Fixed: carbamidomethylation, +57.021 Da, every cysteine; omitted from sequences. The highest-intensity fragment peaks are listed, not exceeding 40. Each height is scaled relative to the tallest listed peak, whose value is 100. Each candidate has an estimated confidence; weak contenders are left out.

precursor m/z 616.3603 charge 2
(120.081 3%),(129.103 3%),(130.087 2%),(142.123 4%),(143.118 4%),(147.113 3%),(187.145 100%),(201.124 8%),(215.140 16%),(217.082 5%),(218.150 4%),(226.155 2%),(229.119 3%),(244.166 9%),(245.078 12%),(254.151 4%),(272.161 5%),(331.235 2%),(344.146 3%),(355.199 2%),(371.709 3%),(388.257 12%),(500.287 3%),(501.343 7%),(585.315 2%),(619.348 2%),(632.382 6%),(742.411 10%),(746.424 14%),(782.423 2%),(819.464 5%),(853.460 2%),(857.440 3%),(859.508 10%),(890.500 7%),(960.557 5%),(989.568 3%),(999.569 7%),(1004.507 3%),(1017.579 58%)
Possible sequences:
1) TIGTLNMLGLAK - 99%
Molecular formula: C54H98N14O16S | Error: +4.4 ppm | Matched intensity: 78% | Protein: UDP-glucuronic acid decarboxylase 1 (UXS1, Q8NBZ7) | Measured neutral mass: 1230.706 Da | Stretches of unproven order: T1-I2
Explained peaks:
(120.081 3%) n/a,(129.103 3%) y1-H2O+,(130.087 2%) y1-NH3+,(142.123 4%) n/a,(143.118 4%) n/a,(147.113 3%) y1+,(187.145 100%) a2+,(201.124 8%) y2-NH3+,(215.140 16%) b2+,(217.082 5%) n/a,(218.150 4%) y2+,(226.155 2%) n/a,(229.119 3%) n/a,(244.166 9%) a3+,(245.078 12%) n/a,(254.151 4%) b3-H2O+,(272.161 5%) b3+,(331.235 2%) y3+,(344.146 3%) n/a,(355.199 2%) b4-H2O+,(371.709 3%) n/a,(388.257 12%) y4+,(500.287 3%) y10-H2O++,(501.343 7%) y5+,(585.315 2%) n/a,(619.348 2%) n/a,(632.382 6%) y6+,(742.411 10%) n/a,(746.424 14%) y7+,(782.423 2%) n/a,(819.464 5%) n/a,(853.460 2%) n/a,(857.440 3%) n/a,(859.508 10%) y8+,(890.500 7%) n/a,(960.557 5%) y9+,(989.568 3%) n/a,(999.569 7%) y10-H2O+,(1004.507 3%) n/a,(1017.579 58%) y10+

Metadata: organism=Homo sapiens. Acquired with HCD fragmentation.